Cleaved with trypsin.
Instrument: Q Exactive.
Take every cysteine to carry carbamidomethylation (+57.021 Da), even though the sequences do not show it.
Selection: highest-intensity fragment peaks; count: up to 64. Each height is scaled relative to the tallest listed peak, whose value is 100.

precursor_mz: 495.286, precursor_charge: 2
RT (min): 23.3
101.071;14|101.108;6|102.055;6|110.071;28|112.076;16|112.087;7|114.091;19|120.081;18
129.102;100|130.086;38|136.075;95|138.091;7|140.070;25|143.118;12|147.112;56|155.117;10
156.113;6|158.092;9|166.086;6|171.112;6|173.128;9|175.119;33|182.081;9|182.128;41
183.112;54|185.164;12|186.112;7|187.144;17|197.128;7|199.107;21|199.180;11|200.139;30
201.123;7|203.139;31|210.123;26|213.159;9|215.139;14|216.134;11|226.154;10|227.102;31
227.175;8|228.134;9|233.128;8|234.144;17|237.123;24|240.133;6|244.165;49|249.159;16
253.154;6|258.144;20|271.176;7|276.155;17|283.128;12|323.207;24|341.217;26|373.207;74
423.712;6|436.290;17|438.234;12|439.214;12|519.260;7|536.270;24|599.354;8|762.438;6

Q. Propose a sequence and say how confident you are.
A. QVLLYPEK [confident]

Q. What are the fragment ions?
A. 101.071 is a1 | 101.108 is imm K | 102.055 is imm E | 129.102 is y1-H2O | 130.086 is y1-NH3 | 136.075 is imm Y | 147.112 is y1 | 200.139 is a2 | 210.123 is b2-H2O | 228.134 is b2 | 258.144 is y2-H2O | 276.155 is y2 | 323.207 is b3-H2O | 341.217 is b3 | 373.207 is y3 | 436.290 is b4-H2O | 536.270 is y4 | 599.354 is b5-H2O | 762.438 is y6

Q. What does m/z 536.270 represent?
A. Identity of m/z 536.270: y4 - the last 4 residues (YPEK), charge 1+.